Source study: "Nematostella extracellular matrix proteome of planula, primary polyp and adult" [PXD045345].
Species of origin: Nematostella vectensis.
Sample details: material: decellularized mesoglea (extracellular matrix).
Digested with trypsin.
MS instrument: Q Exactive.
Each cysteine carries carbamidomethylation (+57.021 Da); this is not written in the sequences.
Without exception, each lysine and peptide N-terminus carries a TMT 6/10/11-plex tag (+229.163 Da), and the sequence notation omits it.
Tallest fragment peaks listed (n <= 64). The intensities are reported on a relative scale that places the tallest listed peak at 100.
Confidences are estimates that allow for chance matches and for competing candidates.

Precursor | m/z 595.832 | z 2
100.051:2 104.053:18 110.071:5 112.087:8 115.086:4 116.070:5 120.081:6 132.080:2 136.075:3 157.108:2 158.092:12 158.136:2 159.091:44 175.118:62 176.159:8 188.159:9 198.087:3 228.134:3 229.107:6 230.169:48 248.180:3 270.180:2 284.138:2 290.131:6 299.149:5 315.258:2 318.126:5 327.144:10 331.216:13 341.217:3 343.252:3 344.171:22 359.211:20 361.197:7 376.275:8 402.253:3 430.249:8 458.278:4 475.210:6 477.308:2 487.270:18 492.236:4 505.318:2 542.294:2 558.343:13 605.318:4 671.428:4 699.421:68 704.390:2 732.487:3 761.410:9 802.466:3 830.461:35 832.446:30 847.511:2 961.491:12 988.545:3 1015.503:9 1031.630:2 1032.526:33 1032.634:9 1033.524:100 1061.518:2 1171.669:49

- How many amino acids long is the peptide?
  8 amino acid residues.

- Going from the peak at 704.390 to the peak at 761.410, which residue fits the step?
  The spacing of 57.020 matches glycine (G), whose residue mass is 57.021.

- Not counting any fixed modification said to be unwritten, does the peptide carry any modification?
  None to report.

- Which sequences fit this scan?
  EAGVLMWR
Assignment confidence: 0.99

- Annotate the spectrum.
  y_1 = 175.118, y_2 = 361.197, y_3 = 492.236, y_4 = 605.318, y_5 = 704.390, y_6 = 761.410, y_7 = 832.446, b_1 = 359.211, b_2 = 430.249, b_3 = 487.270, b_5 = 699.421, b_6 = 830.461, y_1-H2O = 157.108, y_1-NH3 = 158.092, y_2-NH3 = 344.171, y_3-NH3 = 475.210, a_1 = 331.216, a_2 = 402.253, a_5 = 671.428, a_6 = 802.466, int(AGV) = 228.134, int(GVL) = 270.180, int(MW-CO) = 290.131, int(MW) = 318.126, int(AGVL) = 341.217, imm M = 104.053, imm R-NH3 = 112.087, imm W = 159.091, tag ion = 230.169